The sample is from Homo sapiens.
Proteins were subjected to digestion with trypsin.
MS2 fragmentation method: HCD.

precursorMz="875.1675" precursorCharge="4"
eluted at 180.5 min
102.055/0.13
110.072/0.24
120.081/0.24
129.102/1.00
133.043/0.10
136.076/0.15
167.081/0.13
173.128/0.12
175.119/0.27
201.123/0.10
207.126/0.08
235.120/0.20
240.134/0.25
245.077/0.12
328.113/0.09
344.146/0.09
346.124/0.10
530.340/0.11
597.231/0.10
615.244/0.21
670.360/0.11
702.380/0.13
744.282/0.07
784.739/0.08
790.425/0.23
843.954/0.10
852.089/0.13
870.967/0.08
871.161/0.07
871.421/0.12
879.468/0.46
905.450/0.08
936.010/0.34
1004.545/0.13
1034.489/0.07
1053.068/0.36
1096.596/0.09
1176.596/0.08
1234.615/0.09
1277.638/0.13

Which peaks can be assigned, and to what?
mz,ion
175.12,y1 +R
530.34,y4 +NKI
790.43,y6 +ME
905.45,y7 +D
1034.49,y8 +E
843.95,y14(2+)
879.47,y15(2+) +A
936.01,y16(2+) +I
1004.55,y17(2+) +H
1053.07,y18(2+) +P
702.38,y18(3+)
1176.60,y20(2+) +C[Carbamidomethyl]S
784.74,y20(3+)
1277.64,y22(2+) +SD
852.09,y22(3+)
615.24,b5
744.28,b6 +E
597.23,b5-H2O
173.13,int(TV-CO)
201.12,int(TV)
207.13,int(PH-CO)
235.12,int(PH)
245.08,int(DE)
328.11,int(DET-H2O)
344.15,int(VED)
346.12,int(DET)
102.06,E immonium
110.07,H immonium
133.04,C(cam) immonium

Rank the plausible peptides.
1. [Gln->pyro-Glu]-QMEKDETVSDC[Carbamidomethyl]SPHIANIGRLVEDMENKIR, probability 0.99

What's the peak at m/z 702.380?
The peak at m/z 702.380 is assigned to y18(3+), which represents the last 18 residues (PHIANIGRLVEDMENKIR), charge 3+.

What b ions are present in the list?
b5 and b6.